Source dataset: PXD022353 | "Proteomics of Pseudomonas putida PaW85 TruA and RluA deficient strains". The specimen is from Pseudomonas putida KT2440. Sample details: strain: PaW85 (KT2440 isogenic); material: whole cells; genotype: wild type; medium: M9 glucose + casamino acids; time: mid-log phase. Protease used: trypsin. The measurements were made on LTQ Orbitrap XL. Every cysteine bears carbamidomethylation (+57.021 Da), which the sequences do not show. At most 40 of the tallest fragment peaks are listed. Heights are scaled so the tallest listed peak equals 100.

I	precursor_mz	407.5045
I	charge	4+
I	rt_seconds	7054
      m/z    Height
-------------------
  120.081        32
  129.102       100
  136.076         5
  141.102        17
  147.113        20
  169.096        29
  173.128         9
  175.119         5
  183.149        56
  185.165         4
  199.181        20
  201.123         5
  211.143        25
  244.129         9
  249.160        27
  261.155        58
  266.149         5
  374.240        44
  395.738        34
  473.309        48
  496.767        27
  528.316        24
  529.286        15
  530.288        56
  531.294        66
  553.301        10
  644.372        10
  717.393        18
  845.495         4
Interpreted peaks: 147.113: y1, 261.155: y2, 374.240: y3, 473.309: y4, 717.393: b7, 845.495: b8, 528.316: b10²⁺, 129.102: y1-H2O, 244.129: y2-NH3, 120.081: immonium F
Possible identities:
#1 KAFEAGLKPIVVINK - near certain, 99%
Mods: none | Monoisotopic mass: 1625.9869 Da | Error: +1.2 ppm | Explained intensity: 46% | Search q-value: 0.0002 | From protein: Large ribosomal subunit assembly factor BipA (typA, Q88CY5) | Position in protein: 115-129 | Neutral mass: 1625.989 Da | Stretches of unproven order: K1-L7, P9-I10